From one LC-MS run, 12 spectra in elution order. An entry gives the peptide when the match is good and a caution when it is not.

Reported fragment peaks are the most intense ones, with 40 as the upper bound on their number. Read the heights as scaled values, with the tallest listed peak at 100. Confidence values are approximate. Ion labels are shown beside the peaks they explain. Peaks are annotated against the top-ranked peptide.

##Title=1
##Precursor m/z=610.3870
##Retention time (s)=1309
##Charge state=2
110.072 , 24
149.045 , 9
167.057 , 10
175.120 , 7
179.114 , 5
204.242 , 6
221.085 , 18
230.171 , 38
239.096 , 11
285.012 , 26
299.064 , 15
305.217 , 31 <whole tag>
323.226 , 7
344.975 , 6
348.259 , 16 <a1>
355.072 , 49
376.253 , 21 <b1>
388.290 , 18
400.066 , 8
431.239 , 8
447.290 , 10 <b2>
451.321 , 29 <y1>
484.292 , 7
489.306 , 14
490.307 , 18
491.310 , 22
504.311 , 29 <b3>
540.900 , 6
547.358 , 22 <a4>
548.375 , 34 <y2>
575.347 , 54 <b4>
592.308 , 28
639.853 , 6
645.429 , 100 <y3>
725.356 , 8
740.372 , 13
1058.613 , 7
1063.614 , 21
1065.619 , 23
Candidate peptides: {"[TMTpro]-AAGAPPK[TMTpro]": "probable"}
Formula: C43[13C]14H96N10[15N]4O14 | Calculated mass: 1218.7582 Da | Matched intensity: 44% | Source protein: Protein OS-9 (Os9, Q8K2C7) | Position in protein: 289-295 | Neutral mass: 1218.759 Da

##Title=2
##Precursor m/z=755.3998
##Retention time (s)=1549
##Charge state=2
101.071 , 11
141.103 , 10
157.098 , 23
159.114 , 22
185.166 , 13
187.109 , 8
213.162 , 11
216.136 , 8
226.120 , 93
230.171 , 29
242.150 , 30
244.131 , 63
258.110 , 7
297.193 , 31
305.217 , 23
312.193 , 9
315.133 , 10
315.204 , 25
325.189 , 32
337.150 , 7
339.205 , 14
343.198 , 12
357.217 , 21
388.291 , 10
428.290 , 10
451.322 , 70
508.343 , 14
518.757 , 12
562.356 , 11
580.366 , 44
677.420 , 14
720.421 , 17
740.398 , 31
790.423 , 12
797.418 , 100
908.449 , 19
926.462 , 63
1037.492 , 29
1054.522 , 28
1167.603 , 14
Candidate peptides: unassigned
Neutral mass: 1508.785 Da

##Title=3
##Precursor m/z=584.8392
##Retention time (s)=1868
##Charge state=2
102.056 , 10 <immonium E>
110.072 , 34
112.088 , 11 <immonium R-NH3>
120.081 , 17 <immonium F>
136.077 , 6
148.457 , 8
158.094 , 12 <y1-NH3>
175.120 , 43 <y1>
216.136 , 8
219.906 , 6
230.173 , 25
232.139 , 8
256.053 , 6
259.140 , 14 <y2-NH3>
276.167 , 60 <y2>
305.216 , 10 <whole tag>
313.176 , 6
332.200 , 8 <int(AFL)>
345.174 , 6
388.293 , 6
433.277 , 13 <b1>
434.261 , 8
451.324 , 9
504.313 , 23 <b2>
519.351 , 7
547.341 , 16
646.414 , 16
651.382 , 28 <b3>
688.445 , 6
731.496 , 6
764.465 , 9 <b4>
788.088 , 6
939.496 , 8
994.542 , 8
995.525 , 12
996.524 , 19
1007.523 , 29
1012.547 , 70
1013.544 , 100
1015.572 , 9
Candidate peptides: {"[TMTpro]-QAFLETR": "probable"}
Formula: C46[13C]7H86N12[15N]2O15 | Calculated mass: 1167.6573 Da | Matched intensity: 36% | Source protein: Adenylate cyclase type 8 (Adcy8, P97490) | Position in protein: 346-352 | Neutral mass: 1167.664 Da

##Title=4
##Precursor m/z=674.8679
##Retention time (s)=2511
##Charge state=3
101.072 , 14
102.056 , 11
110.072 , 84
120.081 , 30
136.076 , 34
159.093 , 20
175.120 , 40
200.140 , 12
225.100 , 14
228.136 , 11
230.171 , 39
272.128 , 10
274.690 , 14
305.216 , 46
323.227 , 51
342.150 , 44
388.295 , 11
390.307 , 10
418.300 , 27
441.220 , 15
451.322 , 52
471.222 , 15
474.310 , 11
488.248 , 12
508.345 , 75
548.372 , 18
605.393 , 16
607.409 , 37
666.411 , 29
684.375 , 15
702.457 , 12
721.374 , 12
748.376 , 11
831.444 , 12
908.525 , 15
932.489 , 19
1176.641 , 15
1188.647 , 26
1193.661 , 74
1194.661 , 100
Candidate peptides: unassigned
Neutral mass: 2021.582 Da

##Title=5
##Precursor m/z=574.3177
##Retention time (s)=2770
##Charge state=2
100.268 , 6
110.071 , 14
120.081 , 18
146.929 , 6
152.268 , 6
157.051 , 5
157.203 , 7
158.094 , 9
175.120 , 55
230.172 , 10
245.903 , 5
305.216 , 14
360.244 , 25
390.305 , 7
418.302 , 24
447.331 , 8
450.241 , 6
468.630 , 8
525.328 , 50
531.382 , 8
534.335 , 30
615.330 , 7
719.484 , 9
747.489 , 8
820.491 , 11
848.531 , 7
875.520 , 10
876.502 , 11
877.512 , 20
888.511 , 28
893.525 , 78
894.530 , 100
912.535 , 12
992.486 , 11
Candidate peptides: unassigned
Neutral mass: 1146.621 Da

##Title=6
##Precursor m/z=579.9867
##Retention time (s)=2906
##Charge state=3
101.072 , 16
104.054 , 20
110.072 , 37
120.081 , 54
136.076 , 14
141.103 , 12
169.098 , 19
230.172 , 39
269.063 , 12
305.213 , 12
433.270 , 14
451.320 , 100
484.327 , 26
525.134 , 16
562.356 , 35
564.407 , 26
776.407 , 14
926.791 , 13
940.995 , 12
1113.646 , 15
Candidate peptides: unidentified
Neutral mass: 1736.938 Da

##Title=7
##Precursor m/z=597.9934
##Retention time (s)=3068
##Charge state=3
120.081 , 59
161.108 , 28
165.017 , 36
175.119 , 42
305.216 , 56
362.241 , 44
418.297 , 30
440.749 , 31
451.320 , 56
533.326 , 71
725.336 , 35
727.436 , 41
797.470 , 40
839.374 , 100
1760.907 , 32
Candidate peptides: unassigned
Neutral mass: 1790.958 Da

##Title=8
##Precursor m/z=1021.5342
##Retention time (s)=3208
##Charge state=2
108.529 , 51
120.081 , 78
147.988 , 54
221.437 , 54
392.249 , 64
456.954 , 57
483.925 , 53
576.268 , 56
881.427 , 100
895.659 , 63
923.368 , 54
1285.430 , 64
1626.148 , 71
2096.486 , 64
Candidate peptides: no peptide assigned
Neutral mass: 2041.054 Da

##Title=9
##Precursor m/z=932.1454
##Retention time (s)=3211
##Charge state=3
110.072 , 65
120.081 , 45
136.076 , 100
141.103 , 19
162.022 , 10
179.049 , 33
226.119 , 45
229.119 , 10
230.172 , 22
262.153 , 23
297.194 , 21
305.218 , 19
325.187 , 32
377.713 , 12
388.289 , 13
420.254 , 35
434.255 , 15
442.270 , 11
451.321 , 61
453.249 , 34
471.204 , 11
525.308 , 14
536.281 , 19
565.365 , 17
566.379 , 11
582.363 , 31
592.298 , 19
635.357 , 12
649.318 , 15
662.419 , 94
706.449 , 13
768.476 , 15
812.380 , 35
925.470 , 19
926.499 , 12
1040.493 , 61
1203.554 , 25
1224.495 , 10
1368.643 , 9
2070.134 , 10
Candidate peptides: no reliable match
Neutral mass: 2793.414 Da

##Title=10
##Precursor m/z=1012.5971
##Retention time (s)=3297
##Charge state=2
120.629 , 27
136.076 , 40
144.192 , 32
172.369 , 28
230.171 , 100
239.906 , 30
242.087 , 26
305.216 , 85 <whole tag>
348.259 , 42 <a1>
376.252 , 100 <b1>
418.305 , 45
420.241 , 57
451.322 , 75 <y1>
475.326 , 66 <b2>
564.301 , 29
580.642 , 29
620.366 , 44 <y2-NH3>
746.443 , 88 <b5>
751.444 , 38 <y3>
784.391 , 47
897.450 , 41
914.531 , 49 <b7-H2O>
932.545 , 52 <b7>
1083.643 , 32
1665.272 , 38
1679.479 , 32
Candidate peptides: {"[TMTpro]-AVAAEVSVLENWK[TMTpro]": "favoured"}
Neutral mass: 2023.180 Da

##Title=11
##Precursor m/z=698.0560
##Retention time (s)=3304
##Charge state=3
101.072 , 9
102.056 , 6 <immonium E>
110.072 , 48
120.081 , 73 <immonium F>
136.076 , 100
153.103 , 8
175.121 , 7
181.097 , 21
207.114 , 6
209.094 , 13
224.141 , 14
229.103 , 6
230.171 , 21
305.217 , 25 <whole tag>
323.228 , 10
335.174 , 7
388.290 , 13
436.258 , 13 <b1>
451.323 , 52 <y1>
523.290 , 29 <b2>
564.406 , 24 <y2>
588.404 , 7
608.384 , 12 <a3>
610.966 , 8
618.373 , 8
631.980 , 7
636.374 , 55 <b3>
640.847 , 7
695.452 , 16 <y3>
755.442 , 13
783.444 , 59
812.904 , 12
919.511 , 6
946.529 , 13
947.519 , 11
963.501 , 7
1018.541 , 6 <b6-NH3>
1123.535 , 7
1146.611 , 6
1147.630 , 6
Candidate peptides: {"[TMTpro]-MSLNERFTNMLK[TMTpro]": "favoured"}
Neutral mass: 2091.146 Da

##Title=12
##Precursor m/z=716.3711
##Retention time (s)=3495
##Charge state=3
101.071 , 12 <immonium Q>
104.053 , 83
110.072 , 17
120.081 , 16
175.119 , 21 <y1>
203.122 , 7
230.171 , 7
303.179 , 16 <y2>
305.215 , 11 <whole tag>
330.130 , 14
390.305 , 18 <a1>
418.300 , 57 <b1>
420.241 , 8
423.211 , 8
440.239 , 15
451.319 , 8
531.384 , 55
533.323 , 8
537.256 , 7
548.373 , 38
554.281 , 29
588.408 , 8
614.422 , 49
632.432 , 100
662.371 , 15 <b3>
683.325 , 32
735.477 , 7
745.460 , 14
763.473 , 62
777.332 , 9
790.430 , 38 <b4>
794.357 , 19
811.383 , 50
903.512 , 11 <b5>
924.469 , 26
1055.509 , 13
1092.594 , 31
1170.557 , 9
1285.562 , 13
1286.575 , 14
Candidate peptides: {"[TMTpro]-LEDQLVQQEEAEQQR": "favoured"}
Neutral mass: 2146.091 Da

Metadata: organism=Mus musculus. Experimental condition: material: medial prefrontal cortex. The protease used was trypsin. What were the spectra measured on? Orbitrap Fusion Lumos.